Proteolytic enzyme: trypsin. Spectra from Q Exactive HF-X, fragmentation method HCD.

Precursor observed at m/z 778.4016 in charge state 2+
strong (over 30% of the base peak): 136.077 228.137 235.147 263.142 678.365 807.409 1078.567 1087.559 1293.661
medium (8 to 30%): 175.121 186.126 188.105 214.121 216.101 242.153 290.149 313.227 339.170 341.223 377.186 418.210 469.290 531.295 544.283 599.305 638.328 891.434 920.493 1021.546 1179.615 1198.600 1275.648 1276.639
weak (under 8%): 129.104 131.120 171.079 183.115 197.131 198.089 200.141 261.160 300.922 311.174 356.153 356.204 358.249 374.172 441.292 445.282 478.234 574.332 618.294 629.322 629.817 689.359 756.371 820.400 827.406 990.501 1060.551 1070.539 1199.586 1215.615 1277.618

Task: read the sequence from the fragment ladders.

The precursor at m/z 778.4016 with charge 2+ has a neutral mass of 1554.789 Da.

The y ladder begins at 19.018 (water plus a proton) and is read from the C-terminus:
y1 175.121: +156.103 = R
y2 290.149: +115.028 = D
y3 418.210: +128.061 = Q
y4 531.295: +113.085 = L/I
y5 678.365: +147.070 = F
y6 807.409: +129.044 = E
y7 920.493: +113.084 = L/I
y8 1021.546: +101.053 = T
y9 1078.567: +57.021 = G
y10 1179.615: +101.048 = T
y11 1293.661: +114.046 = N
From the final y ion to the full peptide (MH+): 262.13 = perhaps V + Y (order unknown)

b ions read from the N-terminal end; the starting point is a proton (1.007):
b2 263.142: +262.135 = perhaps V + Y (order unknown)
b3 377.186: +114.044 = N
b4 478.234: +101.048 = T

So far the sequence reads [262.135 Da]NTGTLEFLQDR, with masses in place of the unread parts. I and L are not distinguished.

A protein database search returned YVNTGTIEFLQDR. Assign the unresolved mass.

262.135 Da is YV, whose residues add up to 262.132.
Its calculated mass is 1554.768 Da, and the precursor gives 1554.789.

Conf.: confident
Annotated peaks: y1 (175.121); y2 (290.149); y3 (418.210); y4 (531.295); y5 (678.365); y6 (807.409); y7 (920.493); y8 (1021.546); y9 (1078.567); y10 (1179.615); y11 (1293.661); b2 (263.142); b3 (377.186); b4 (478.234); y9-H2O (1060.551); y11-H2O (1275.648); y11-NH3 (1276.639); y11-H2O²⁺ (638.328); b6-H2O (618.294); a2 (235.147); internal VN-CO (186.126); internal NT-CO (188.105); internal NT-H2O (198.089); internal VN (214.121); internal NT (216.101); internal LQ (242.153); internal NTGT (374.172); immonium Y (136.077)
Probably co-isolated: AGVLQPVAMDELANK, 2+, precursor 778.43. Ions: b3 (228.137); y2 (261.160); b4 (341.223); y4 (445.282); y6 (689.359); y7 (820.400); y8 (891.434); y9 (990.501); y10 (1087.559); y11 (1215.615)